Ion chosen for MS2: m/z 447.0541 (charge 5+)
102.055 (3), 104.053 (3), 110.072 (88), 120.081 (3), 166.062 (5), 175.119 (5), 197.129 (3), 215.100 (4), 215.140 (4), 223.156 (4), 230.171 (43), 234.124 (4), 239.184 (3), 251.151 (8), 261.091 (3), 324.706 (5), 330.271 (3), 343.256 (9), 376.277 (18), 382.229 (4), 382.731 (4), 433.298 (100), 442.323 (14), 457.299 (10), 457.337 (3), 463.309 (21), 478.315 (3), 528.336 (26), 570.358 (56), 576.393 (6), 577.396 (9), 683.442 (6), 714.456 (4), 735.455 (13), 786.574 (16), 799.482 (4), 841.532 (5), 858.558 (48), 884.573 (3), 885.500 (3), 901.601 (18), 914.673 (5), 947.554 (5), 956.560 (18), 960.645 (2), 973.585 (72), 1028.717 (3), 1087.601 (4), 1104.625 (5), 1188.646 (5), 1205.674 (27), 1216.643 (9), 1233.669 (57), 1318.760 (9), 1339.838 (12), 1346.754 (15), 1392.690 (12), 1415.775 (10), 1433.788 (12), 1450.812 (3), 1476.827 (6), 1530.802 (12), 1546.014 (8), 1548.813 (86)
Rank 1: [TMT6plex]-RK[TMT6plex]DDMELSDLHGK[TMT6plex]
Confidence: near certain
Mods: a TMT 6/10/11-plex tag on the N-terminus, a TMT 6/10/11-plex tag on K2 and a TMT 6/10/11-plex tag on K13; Molecular formula: C87[13C]12H166N23[15N]3O29S; Calculated mass: 2230.2348 Da; Precursor error: -0.3 ppm; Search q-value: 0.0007; Measured neutral mass: 2230.234 Da; Order taken from the database: R1-D3
Annotated peaks:
- imm E, 102.06
- imm M, 104.05
- imm H, 110.07
- internal-LH-CO, 223.16
- whole tag, 230.17
- internal-LH, 251.15
- internal-ME, 261.09
- y1, 376.28
- y2, 433.30
- y3, 570.36
- y4, 683.44
- b3-NH3, 841.53
- b3, 858.56
- y6, 885.50
- b4-NH3, 956.56
- b4, 973.59
- b5-NH3, 1087.60
- b5, 1104.63
- a6, 1205.67
- b6-NH3, 1216.64
- b6, 1233.67
- a7, 1318.76
- b7, 1346.75
- b8-H2O, 1415.78
- b8, 1433.79
- b9-H2O, 1530.80
- b9, 1548.81

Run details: The sample under study is from Homo sapiens. The proteins were cleaved with trypsin. Instrument = Q Exactive HF-X. The software merged each recognised isotope cluster into one peak at charge 1.